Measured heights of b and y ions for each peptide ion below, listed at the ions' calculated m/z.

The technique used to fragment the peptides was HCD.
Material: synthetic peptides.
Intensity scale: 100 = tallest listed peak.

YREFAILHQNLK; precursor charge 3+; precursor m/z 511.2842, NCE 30
* 147.113 [63] y(1)+
* 260.197 [11] y(2)+
* 320.182 [56] y(5)++
* 334.164 [7] b(5)++
* 374.240 [15] y(3)+
* 376.724 [26] y(6)++
* 390.706 [4] b(6)++
* 433.266 [7] y(7)++
* 449.214 [4] b(3)+
* 502.298 [44] y(4)+
* 515.777 [15] b(8)++
* 579.806 [37] b(9)++
* 596.283 [11] b(4)+
* 636.828 [85] b(10)++
* 639.357 [100] y(5)+
* 667.320 [89] b(5)+
* 693.370 [26] b(11)++
* 752.441 [48] y(6)+
* 780.404 [85] b(6)+
* 865.525 [15] y(7)+
* 893.488 [41] b(7)+

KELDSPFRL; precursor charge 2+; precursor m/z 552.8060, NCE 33
* 132.102 [1] y(1)+
* 258.145 [11] b(2)+
* 310.182 [2] y(5)++
* 371.229 [10] b(3)+
* 486.256 [14] b(4)+
* 487.259 [7] b(8)++
* 532.324 [21] y(4)+
* 573.288 [4] b(5)+
* 619.356 [79] y(5)+
* 734.383 [56] y(6)+
* 817.409 [2] b(7)+
* 847.467 [100] y(7)+
* 976.510 [81] y(8)+

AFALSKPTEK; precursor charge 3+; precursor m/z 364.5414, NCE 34
* 147.113 [18] y(1)+
* 219.113 [27] b(2)+
* 237.632 [3] y(4)++
* 276.155 [13] y(2)+
* 290.150 [3] b(3)+
* 301.679 [1] y(5)++
* 345.195 [4] y(6)++
* 377.203 [14] y(3)+
* 401.737 [9] y(7)++
* 437.256 [5] y(8)++
* 474.256 [100] y(4)+
* 602.351 [12] y(5)+
* 689.383 [48] y(6)+
* 802.467 [10] y(7)+
* 873.504 [2] y(8)+